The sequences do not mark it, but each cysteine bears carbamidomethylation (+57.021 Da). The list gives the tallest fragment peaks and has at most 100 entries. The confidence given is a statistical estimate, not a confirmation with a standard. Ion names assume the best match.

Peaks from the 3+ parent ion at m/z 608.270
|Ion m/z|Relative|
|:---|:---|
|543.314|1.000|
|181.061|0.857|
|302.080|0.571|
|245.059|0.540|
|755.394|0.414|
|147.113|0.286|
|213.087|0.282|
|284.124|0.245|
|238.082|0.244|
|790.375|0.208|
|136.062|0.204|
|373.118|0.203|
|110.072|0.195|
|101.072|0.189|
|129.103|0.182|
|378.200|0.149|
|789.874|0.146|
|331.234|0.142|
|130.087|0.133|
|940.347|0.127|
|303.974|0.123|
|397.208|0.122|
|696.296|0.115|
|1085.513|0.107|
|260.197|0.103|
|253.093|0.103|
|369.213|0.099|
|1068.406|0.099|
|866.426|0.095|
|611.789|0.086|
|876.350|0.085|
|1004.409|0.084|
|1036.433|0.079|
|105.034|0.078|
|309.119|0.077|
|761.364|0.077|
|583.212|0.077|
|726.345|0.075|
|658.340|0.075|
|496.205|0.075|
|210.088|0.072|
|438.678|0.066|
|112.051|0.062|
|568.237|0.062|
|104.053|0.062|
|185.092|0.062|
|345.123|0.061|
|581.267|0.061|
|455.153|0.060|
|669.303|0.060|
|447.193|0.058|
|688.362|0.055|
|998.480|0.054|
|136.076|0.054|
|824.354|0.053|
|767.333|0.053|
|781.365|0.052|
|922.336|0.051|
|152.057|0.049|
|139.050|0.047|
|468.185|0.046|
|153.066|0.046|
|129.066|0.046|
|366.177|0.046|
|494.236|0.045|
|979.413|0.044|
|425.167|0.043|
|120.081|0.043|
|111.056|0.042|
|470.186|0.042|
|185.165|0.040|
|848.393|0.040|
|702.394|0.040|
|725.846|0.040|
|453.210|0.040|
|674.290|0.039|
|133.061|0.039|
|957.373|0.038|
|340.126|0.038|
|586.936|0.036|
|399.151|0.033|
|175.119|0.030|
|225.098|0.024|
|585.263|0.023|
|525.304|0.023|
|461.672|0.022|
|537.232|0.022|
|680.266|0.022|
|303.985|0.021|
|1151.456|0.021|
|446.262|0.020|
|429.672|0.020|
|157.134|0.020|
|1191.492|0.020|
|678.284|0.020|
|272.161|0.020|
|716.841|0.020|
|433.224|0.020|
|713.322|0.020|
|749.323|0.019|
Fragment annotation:
- 101.072: imm Q
- 104.053: imm M
- 110.072: imm H
- 129.066: int GA
- 129.103: y1-H2O+
- 130.087: y1-NH3+
- 147.113: y1+
- 181.061: b2-CH4SO+
- 185.092: int PD-CO
- 213.087: int PD
- 225.098: int HS
- 238.082: b3-CH4SO+
- 245.059: b2+
- 253.093: int DH
- 260.197: y2+
- 272.161: y5++
- 284.124: int PDA
- 302.080: b3+
- 309.119: b4-CH4SO+
- 331.234: y3+
- 340.126: int DHS
- 345.123: a4+
- 366.177: int LDH
- 373.118: b4+
- 378.200: y7++
- 397.208: int PDAI
- 399.151: int DPDA
- 425.167: int PDPD
- 433.224: y8-H2O++
- 446.262: y4+
- 453.210: int LDHS
- 455.153: int DHSD
- 461.672: b9-H2O++
- 468.185: int HSDQ
- 496.205: int PDPDA
- 525.304: y5-H2O+
- 537.232: b6-CH4SO+
- 543.314: y5+
- 586.936: p-CH4SO+++
- 611.789: y11++
- 658.340: y6+
- 669.303: y12++
- 674.290: b7-CH4SO+
- 680.266: b13-H2O++
- 716.841: y13-H2O++
- 725.846: y13++
- 755.394: y7+
- 761.364: y14++
- 781.365: y15-NH3++
- 789.874: y15++
- 790.375: y15++ iso1
- 866.426: y8-NH3+
- 876.350: b9-CH4SO+
- 922.336: b9-H2O+
- 940.347: b9+
- 998.480: y9+
- 1004.409: b10-CH4SO+
- 1068.406: b10+
- 1085.513: y10+
Assignment: M[Oxidation]N[Ammonia-loss]GALDHSDQPDPDAIK 90%
Modifications: oxidation on M1 and ammonia loss on N2
Molecular formula: C75H115N21O30S
Calculated monoisotopic mass: 1821.7839 Da
Backbone bonds with an ion: 15 of 16
From protein: CUGBP Elav-like family member 2 (Celf2, Q9Z0H4)
Protein positions: 25-41
Protein's organism: Mus musculus
Order taken from the database: M1-N2

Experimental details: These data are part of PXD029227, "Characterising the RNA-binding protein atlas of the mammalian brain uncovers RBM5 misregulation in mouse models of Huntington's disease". Sample source (organism): Mus musculus. Recorded for this sample: material: brain hemisphere dissociated cells; genotype: wild type (R6/2 littermate); treatment: UV cross-linked (254 nm); extract: oligo(dT) pull-down of RNA-bound peptides; method: Q Exactive HF, C18 nanoLC, DDA. Cleaved with trypsin. Fragmentation by HCD.